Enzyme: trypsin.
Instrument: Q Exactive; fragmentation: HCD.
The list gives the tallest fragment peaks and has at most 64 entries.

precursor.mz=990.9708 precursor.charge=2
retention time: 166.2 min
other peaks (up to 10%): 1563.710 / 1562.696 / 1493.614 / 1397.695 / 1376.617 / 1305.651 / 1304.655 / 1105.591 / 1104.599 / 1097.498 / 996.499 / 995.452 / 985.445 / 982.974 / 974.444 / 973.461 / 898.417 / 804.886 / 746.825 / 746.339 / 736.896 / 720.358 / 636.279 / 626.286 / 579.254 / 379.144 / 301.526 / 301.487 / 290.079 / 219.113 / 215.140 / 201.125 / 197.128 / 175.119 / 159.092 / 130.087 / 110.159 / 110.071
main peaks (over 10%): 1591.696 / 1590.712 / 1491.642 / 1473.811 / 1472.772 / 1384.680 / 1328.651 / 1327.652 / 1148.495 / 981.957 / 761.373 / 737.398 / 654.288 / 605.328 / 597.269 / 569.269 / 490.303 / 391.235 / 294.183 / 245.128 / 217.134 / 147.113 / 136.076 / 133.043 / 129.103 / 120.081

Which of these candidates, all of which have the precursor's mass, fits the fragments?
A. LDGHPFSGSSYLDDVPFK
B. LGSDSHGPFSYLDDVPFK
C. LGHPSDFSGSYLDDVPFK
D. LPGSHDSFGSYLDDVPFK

Option B.

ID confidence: confident, 99%
Assignments:
immonium H	110.071
immonium F	120.081
y1-H2O	129.103
y1-NH3	130.087
immonium Y	136.076
y1	147.113
internal-VP	197.128
internal-PF-CO	217.134
internal-PF	245.128
y2	294.183
y3	391.235
y4	490.303
a6	569.269
b6-H2O	579.254
b6	597.269
y5	605.328
a7	626.286
b7-H2O	636.279
b7	654.288
y6	720.358
y13^2+	761.373
y14^2+	804.886
b9	898.417
parent-H2O^2+	981.957
b10	985.445
y8	996.499
b11	1148.495
y11	1327.652
y11 13C	1328.651
b13	1376.617
y12	1384.680
b14	1491.642
b15	1590.712